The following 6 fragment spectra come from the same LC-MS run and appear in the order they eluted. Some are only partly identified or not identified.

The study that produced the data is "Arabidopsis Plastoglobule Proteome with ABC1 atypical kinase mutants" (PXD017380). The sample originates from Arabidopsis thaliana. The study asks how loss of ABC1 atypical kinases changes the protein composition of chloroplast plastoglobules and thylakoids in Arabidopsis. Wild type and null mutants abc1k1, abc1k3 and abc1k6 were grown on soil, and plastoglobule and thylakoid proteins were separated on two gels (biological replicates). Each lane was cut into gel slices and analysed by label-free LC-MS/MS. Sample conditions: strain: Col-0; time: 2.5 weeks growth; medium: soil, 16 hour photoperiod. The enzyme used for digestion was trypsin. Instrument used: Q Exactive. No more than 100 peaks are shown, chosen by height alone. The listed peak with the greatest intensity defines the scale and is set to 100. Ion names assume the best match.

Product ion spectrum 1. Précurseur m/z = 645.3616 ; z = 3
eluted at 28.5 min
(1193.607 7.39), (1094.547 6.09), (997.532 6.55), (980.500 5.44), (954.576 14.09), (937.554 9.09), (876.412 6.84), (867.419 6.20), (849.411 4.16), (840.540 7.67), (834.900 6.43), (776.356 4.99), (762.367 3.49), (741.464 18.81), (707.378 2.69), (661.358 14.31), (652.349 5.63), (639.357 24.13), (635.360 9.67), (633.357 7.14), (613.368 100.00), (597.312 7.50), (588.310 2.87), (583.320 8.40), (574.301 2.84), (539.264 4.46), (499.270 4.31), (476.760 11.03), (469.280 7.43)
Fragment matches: 613.368 y5; 741.464 y6 +K; 840.540 y7 +V; 954.576 y8 +N; 867.419 b8; 980.500 b9 +I; 1094.547 b10 +N; 1193.607 b11 +V; 597.312 b11 2+; 661.358 b12 2+ +K; 937.554 y8-NH3; 469.280 y8-NH3 2+; 849.411 b8-H2O; 539.264 b10-NH3 2+; 588.310 b11-H2O 2+; 652.349 b12-H2O 2+; 639.357 p-H2O 3+
Putative IDs:
1) AKESAKDIINVKPLIDR with an aluminium ion in place of three protons (+23.958 Da); the site is not settled: toss-up

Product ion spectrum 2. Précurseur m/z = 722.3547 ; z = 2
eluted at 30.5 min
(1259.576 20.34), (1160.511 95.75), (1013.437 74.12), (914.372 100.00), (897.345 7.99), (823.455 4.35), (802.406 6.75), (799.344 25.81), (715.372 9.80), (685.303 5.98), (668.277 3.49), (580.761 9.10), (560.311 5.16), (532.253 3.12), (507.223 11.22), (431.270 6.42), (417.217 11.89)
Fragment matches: 1013.437 y9; 507.223 y9 2+; 1160.511 y10 +F; 580.761 y10 2+; 1259.576 y11 +V; 431.270 b4; 560.311 b5 +E
Putative IDs:
1) AIVFEDVADALEK, carrying an aluminium ion in place of three protons (+23.958 Da) at an undetermined site: toss-up

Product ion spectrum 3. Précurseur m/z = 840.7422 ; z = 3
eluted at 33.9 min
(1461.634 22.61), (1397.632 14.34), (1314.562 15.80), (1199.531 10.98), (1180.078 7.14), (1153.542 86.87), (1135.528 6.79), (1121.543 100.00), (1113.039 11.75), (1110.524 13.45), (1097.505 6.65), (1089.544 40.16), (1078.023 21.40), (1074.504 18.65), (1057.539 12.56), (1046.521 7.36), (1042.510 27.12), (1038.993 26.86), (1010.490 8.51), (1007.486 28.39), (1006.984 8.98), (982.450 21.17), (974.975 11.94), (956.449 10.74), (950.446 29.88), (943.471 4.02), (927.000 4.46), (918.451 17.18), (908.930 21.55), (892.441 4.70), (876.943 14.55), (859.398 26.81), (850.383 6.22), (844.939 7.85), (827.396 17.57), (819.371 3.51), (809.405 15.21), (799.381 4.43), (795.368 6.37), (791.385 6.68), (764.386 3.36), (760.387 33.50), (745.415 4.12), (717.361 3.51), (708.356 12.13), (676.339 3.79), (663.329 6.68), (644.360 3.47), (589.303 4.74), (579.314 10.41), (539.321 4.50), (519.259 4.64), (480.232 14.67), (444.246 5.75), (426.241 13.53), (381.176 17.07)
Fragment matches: 956.449 y8; 1199.531 y11 +GAD; 1314.562 y12 +D; 1461.634 y13 +F; 795.368 y14 2+ +K; 859.398 y16 2+ +GA; 908.930 y17 2+ +V; 982.450 y18 2+ +M[Oxidation]; 1038.993 y19 2+ +L; 1074.504 y20 2+ +A; 1153.542 y22 2+ +SA; 444.246 b5; 950.446 y18-CH4SO 2+; 1042.510 y20-CH4SO 2+; 1121.543 y22-CH4SO 2+; 426.241 b5-H2O; 539.321 b6-H2O; 1135.528 b22-NH3 2+
Putative IDs:
1) TLSAALM[Oxidation]VGAKFDGADM[Dioxidation]TEVVMSK: long shot
2) TLSAALM[Oxidation]VGAKFDGADMTEVVM[Dioxidation]SK: long shot
Too few site-determining ions to place the modification firmly.

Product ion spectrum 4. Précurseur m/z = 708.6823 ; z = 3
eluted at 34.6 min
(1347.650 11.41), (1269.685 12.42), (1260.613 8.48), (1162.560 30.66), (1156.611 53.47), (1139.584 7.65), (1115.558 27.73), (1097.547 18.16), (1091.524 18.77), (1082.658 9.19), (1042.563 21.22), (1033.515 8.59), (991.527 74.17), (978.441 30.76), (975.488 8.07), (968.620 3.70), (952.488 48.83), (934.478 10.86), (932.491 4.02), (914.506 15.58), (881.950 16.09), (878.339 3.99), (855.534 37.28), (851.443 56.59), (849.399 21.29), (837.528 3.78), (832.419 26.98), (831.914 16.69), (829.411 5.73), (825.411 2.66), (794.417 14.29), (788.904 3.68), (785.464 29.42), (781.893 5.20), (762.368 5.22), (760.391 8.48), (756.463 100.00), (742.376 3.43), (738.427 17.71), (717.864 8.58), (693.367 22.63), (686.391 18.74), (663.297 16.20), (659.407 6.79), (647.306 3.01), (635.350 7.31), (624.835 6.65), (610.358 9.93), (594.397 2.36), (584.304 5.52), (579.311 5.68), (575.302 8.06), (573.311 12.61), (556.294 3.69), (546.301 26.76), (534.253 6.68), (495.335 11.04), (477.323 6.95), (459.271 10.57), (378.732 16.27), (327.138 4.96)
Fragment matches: 534.253 y4; 663.297 y5 +E; 762.368 y6 +V; 849.399 y7 +S; 978.441 y8 +E; 1091.524 y9 +I; 1162.560 y10 +A; 831.914 y15 2+; 975.488 y18 2+ +STV; 1033.515 b11; 832.419 y15 2+ isotope
Putative IDs:
1) SSSTVSVADKAIESVEETER: very likely
Error: +1.0 ppm
Peptide ends: one end was not made by the enzyme
Order taken from the database: S3-V5, S6-K10, E17-R20

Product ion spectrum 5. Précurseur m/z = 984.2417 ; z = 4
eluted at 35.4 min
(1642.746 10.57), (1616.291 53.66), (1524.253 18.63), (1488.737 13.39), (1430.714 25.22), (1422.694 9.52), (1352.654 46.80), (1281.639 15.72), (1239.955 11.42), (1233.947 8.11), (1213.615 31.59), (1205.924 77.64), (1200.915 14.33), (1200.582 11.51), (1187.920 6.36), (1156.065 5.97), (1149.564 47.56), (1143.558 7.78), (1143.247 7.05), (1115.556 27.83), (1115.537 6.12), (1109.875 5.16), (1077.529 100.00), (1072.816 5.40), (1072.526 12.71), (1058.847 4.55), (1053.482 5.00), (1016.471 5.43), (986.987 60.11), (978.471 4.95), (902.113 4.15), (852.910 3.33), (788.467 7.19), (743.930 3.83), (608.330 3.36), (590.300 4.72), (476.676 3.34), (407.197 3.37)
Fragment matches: 788.467 y7; 1281.639 y11; 986.987 y16 2+; 1149.564 y19 2+ +PLD; 1213.615 y20 2+ +K; 1352.654 y22 2+ +YD; 902.113 y22 3+; 1430.714 y24 2+ +GV; 1077.529 y28 3+; 1205.924 y32 3+; 590.300 b6; 978.471 y16-NH3 2+; 407.197 int. YDK
Putative IDs:
1) AFVGNTIGQANGVYDKPLDLRFC[Carbamidomethyl]DYTNDQTNLKGK selected as M+1: likely
2) AFVGNTIGQAN[Deamidated]GVYDKPLDLRFC[Carbamidomethyl]DYTNDQTNLKGK: long shot
The 1 Da shift has two readings: isotope or deamidation.

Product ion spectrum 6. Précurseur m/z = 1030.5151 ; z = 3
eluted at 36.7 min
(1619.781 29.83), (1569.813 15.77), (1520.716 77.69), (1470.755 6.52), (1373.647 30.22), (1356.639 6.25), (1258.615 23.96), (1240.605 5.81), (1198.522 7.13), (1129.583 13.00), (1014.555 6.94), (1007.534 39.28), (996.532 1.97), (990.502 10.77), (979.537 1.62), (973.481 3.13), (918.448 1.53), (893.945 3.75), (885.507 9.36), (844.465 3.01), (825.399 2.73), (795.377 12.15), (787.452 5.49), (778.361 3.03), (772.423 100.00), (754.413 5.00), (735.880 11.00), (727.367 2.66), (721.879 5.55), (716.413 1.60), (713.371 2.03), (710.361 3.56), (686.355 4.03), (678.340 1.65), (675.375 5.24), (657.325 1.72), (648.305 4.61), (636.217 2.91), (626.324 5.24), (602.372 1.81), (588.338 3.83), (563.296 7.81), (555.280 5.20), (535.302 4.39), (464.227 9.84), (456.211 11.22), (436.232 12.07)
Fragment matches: 588.338 y6; 675.375 y7 +S; 772.423 y8 +P; 885.507 y9 +I; 1014.555 y10 +E; 1129.583 y11 +D; 1258.615 y12 +E; 1373.647 y13 +D; 1520.716 y14 +F; 1619.781 y15 +V; 602.372 b5; 716.413 b6 +N; 787.452 b7 +A; 844.465 b8 +G; 1007.534 b9 +Y; 686.355 b12 2+ +PH[Oxidation]N; 1470.755 b13 +V; 735.880 b13 2+; 1569.813 b14 +V; 754.413 y8-H2O; 996.532 y10-H2O; 1356.639 y13-NH3; 990.502 b9-NH3; 1240.605 b11-NH3; 727.367 b13-NH3 2+; 979.537 a9; 456.211 int. PSGVD; 464.227 int. PH[Oxidation]NV; 555.280 int. PSGVDV; 563.296 int. PH[Oxidation]NVV; 710.361 int. PH[Oxidation]NVVF
Putative IDs:
1) IVFKNNAGYPH[Oxidation]NVVFDEDEIPSGVDVAK: toss-up
2) IVFKNNAGYP[Oxidation]HNVVFDEDEIPSGVDVAK: long shot
Too few site-determining ions to place the modification firmly.